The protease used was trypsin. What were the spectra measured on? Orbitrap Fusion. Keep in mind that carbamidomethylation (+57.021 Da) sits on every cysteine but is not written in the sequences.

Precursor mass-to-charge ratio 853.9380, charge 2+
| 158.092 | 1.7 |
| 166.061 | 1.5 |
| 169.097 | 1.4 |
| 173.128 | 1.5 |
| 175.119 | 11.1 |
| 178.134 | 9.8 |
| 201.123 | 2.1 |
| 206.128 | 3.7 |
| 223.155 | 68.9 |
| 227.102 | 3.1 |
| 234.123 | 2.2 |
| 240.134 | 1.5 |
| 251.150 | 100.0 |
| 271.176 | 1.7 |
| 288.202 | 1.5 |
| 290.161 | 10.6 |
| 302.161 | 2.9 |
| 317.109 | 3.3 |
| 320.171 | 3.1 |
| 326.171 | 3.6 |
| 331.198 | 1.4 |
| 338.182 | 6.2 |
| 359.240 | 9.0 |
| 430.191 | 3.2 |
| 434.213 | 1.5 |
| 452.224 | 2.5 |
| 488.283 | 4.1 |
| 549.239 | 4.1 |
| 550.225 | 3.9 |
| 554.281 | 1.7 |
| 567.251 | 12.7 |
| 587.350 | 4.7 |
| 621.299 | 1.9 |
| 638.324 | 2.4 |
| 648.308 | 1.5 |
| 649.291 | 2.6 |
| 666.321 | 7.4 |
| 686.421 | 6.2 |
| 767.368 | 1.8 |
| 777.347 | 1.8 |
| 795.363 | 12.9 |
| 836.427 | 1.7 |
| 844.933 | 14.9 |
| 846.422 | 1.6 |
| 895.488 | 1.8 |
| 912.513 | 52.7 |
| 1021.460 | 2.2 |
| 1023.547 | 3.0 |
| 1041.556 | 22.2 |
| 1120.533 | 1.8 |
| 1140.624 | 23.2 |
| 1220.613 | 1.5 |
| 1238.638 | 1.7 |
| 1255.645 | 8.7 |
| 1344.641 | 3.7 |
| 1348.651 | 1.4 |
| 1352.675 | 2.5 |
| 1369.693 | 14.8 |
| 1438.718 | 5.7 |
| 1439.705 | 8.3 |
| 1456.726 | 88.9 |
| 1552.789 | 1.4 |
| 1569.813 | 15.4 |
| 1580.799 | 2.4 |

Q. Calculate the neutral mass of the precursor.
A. 1705.861 Da, obtained as 2 × (m/z − 1.00728).

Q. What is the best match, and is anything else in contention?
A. HLSNDVEPEVVEALR
Est. probability: 0.99

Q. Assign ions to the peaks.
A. y1 175.119, y2 288.202, y3 359.240, y4 488.283, y5 587.350, y6 686.421, y8 912.513, y9 1041.556, y10 1140.624, y11 1255.645, y12 1369.693, y13 1456.726, y14 1569.813, b2 251.150, b3 338.182, b4 452.224, b5 567.251, b6 666.321, b7 795.363, b9 1021.460, b10 1120.533, y1-NH3 158.092, y2-NH3 271.176, y8-NH3 895.488, y9-H2O 1023.547, y12-NH3 1352.675, y13-H2O 1438.718, y13-NH3 1439.705, y14-NH3 1552.789, b3-H2O 320.171, b4-H2O 434.213, b5-H2O 549.239, b5-NH3 550.225, b6-H2O 648.308, b6-NH3 649.291, b7-H2O 777.347, a2 223.155, a6 638.324, a7 767.368, p-H2O++ 844.933, internal LS-CO 173.128, internal LS 201.123, internal EP 227.102, internal SND 317.109, internal VEP 326.171, internal LSND 430.191, internal PEVVE 554.281

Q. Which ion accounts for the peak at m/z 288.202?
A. The ion y2 gives the peak at m/z 288.202; it corresponds to the last 2 residues (LR), charge 1+.